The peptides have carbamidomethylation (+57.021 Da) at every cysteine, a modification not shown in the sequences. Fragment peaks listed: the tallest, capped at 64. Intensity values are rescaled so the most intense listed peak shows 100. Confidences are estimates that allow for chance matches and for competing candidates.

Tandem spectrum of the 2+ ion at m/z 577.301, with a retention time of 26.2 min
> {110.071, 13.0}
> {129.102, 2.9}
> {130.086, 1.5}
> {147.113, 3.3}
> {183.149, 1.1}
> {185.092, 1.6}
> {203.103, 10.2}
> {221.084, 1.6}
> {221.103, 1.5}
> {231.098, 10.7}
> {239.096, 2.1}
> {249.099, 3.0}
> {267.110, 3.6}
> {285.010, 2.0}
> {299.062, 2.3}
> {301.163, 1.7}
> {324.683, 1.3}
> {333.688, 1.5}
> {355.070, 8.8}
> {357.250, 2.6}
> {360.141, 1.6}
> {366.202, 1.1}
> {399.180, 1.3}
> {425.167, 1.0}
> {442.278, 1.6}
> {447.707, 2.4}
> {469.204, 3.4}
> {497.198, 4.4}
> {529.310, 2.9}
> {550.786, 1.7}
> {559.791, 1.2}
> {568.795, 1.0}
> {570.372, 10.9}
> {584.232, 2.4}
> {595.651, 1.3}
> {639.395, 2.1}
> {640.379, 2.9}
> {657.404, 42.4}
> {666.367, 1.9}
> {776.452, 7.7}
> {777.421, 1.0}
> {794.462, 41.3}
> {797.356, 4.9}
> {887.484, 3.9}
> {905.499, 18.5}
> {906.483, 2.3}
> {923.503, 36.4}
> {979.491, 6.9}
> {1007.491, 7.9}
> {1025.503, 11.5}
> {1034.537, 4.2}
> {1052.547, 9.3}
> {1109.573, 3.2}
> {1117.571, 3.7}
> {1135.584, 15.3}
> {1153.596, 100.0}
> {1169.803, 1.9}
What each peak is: 147.113 [y1 +K] | 357.250 [y3 +PI] | 570.372 [y5 +GR] | 657.404 [y6 +S] | 794.462 [y7 +H] | 923.503 [y8 +E] | 1052.547 [y9 +E] | 231.098 [b2 +TE] | 360.141 [b3 +E] | 497.198 [b4 +H] | 584.232 [b5 +S] | 797.356 [b7 +GR] | 399.180 [b7²⁺] | 447.707 [b8²⁺ +P] | 1007.491 [b9 +I] | 129.102 [y1-H2O] | 130.086 [y1-NH3] | 639.395 [y6-H2O] | 640.379 [y6-NH3] | 776.452 [y7-H2O] | 905.499 [y8-H2O] | 906.483 [y8-NH3] | 1034.537 [y9-H2O] | 203.103 [a2] | 469.204 [a4] | 979.491 [a9] | 1153.596 [prec] | 249.099 [int. EH-H2O] | 267.110 [int. EH] | 301.163 [int. SGR] | 110.071 [imm(H)]
Assignment: TEEHSGRPIK
Match probability: 99%
Mods: none
Formula: C48H80N16O17
Theoretical neutral mass: 1152.5887 Da
Cleavages seen: 8 of 9
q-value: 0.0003
Order taken from the database: G6-R7

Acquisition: The sample was digested using trypsin. Mass spectrometer used: Orbitrap Exploris 480.